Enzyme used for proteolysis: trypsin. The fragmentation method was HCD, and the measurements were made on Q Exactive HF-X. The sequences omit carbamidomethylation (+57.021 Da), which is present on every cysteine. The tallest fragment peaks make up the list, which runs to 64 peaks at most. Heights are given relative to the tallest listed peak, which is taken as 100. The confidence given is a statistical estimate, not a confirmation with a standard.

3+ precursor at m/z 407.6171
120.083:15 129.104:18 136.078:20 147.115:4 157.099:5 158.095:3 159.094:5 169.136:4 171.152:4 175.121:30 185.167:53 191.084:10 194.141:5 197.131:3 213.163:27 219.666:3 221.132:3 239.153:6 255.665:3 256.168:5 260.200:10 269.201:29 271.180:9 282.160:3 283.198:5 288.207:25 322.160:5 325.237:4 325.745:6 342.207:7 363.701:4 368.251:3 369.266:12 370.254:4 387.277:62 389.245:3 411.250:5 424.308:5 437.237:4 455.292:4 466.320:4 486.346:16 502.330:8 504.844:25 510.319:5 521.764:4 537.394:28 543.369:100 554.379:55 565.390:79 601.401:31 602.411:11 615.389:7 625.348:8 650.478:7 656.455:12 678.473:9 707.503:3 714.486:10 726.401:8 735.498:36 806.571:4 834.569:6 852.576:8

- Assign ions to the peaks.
  y1	175.121
y2	288.207
y3	387.277
y3++	194.141
y4	486.346
y5	543.369
y6	656.455
y8	852.576
y9++	504.844
y10++	554.379
b2	213.163
b3	369.266
b4	466.320
b5	565.390
b5++	283.198
b6	678.473
b7	735.498
b7++	368.251
b8	834.569
y1-NH3	158.095
y2-NH3	271.180
y3-NH3	370.254
a2	185.167
a5	537.394
a6	650.478
a7	707.503
a8	806.571
internal GV-CO	129.104
internal GV	157.099
internal PV-CO	169.136
internal PV	197.131
internal GVV	256.168

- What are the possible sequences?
  IVRPVLGVVLR
Reliability: very strong
Next best: n/a
Likely interfering peptide: YWFTDVHVR, charge 3, m/z 408.21; its peaks: y3 411.250, y4 510.319, y5 625.348, y6 726.401